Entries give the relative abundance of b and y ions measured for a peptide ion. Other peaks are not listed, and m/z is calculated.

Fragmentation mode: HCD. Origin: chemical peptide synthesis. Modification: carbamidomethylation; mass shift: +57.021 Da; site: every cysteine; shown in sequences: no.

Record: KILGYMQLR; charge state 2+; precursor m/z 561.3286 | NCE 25
```text
175.1190 <5> = y1+
242.1863 <21> = b2+
288.2030 <2> = y2+
355.2704 <11> = b3+
412.2918 <2> = b4+
416.2616 <3> = y3+
440.7391 <3> = y7++
497.2811 <3> = y8++
547.3021 <8> = y4+
575.3552 <4> = b5+
706.3956 <1> = b6+
710.3654 <8> = y5+
767.3868 <42> = y6+
880.4709 <100> = y7+
947.5383 <2> = b8+
993.5550 <34> = y8+
```

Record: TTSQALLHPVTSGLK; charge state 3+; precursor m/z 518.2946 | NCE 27
```text
147.1128 <5> = y1+
203.1026 <19> = b2+
317.2183 <1> = y3+
351.2133 <7> = y7++
404.2504 <1> = y4+
419.7427 <4> = y8++
476.2847 <4> = y9++
489.2303 <1> = b5+
505.2980 <3> = y5+
532.8268 <8> = y10++
568.3453 <30> = y11++
604.3665 <1> = y6+
632.3746 <10> = y12++
675.8906 <100> = y13++
701.4192 <30> = y7+
726.4145 <14> = y14++
838.4781 <11> = y8+
852.4574 <1> = b8+
951.5622 <6> = y9+
1064.6462 <2> = y10+
1135.6833 <3> = y11+
```

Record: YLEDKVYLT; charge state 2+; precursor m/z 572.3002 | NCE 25
```text
120.0655 <29> = y1+
233.1496 <15> = y2+
277.1547 <53> = b2+
374.6974 <1> = b6++
396.2129 <2> = y3+
406.1973 <6> = b3+
434.2266 <1> = y7++
456.2291 <7> = b7++
490.7686 <4> = y8++
495.2813 <1> = y4+
512.7711 <8> = b8++
521.2242 <3> = b4+
623.3763 <3> = y5+
649.3192 <5> = b5+
738.4033 <17> = y6+
748.3876 <32> = b6+
867.4458 <100> = y7+
911.4509 <45> = b7+
980.5299 <15> = y8+
1024.5350 <33> = b8+
```

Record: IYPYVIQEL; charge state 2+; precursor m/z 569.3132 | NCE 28
```text
132.1019 <100> = y1+
277.1547 <44> = b2+
389.2031 <28> = y3+
636.3392 <60> = b5+
749.4232 <28> = b6+
861.4716 <32> = y7+
877.4818 <19> = b7+
```

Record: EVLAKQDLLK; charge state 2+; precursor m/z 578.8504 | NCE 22
```text
147.1128 <33> = y1+
229.1183 <40> = b2+
260.1969 <12> = y2+
342.2024 <17> = b3+
372.7343 <2> = y6++
373.2809 <23> = y3+
408.2529 <4> = y7++
413.2395 <5> = b4+
449.2556 <2> = b8++
464.7949 <100> = y8++
488.3079 <3> = y4+
514.3292 <26> = y9++
616.3665 <10> = y5+
669.3930 <4> = b6+
744.4614 <11> = y6+
784.4199 <6> = b7+
815.4985 <15> = y7+
897.5040 <4> = b8+
928.5826 <15> = y8+
1010.5881 <7> = b9+
```

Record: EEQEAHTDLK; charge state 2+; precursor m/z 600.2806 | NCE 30
```text
147.1128 <37> = y1+
259.0925 <6> = b2+
260.1969 <100> = y2+
375.2238 <5> = y3+
387.1510 <5> = b3+
471.2380 <16> = y8++
476.2715 <17> = y4+
613.3304 <29> = y5+
684.3675 <27> = y6+
813.4101 <30> = y7+
940.3643 <43> = b8+
941.4687 <11> = y8+
1053.4484 <7> = b9+
```

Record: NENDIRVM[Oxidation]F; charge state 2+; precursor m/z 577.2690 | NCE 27
```text
166.0863 <17> = y1+
244.0928 <58> = b2+
313.1216 <19> = y2+
341.1913 <1> = y5++
358.1357 <5> = b3+
371.6776 <1> = b6++
398.7047 <1> = y6++
412.1901 <11> = y3+
421.2118 <3> = b7++
455.7262 <2> = y7++
473.1627 <14> = b4+
494.7295 <10> = b8++
520.2475 <4> = y8++
568.2912 <49> = y4+
586.2467 <2> = b5+
681.3752 <42> = y5+
742.3478 <11> = b6+
796.4022 <36> = y6+
841.4163 <11> = b7+
910.4451 <100> = y7+
988.4517 <4> = b8+
1039.4877 <4> = y8+
```